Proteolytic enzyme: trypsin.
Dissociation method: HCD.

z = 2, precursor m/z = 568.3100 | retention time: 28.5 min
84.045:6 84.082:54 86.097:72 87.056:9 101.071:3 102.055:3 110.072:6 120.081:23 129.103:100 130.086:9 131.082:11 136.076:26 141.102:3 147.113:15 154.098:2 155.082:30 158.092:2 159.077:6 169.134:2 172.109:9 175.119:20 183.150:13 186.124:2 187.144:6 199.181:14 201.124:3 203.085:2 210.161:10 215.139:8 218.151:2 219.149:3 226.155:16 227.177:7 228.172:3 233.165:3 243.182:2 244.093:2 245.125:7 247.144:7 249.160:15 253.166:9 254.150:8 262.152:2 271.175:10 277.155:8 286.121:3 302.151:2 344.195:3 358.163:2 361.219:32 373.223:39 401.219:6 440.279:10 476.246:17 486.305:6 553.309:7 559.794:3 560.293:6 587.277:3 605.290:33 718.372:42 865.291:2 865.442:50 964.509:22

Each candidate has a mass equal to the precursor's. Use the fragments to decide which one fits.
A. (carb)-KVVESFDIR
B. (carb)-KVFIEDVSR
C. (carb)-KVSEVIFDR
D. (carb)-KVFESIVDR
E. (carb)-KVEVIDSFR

B, sequence (carb)-KVFIEDVSR. How many b and y ions does each candidate match? 5 for A, 10 for B, 5 for C, 6 for D and 5 for E.

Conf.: 0.99
Fragment ions: [(86.097, "Imm-L/I"), (84.082, "Imm-K-NH3"), (865.442, "y7"), (718.372, "y6"), (605.290, "y5"), (361.219, "y3"), (120.081, "Imm-F"), (964.509, "y8"), (175.119, "y1"), (476.246, "y4"), (271.175, "b2"), (253.166, "b2-H2O"), (172.109, "b1"), (254.150, "b2-NH3"), (247.144, "int VF"), (245.125, "y2-NH3"), (84.045, "Imm-E-H2O"), (401.219, "b3-NH3"), (587.277, "y5-H2O"), (102.055, "Imm-E"), (219.149, "int VF-CO"), (559.794, "p-NH3++"), (344.195, "y3-NH3"), (158.092, "y1-NH3"), (262.152, "y2"), (358.163, "int IED"), (243.182, "a2")]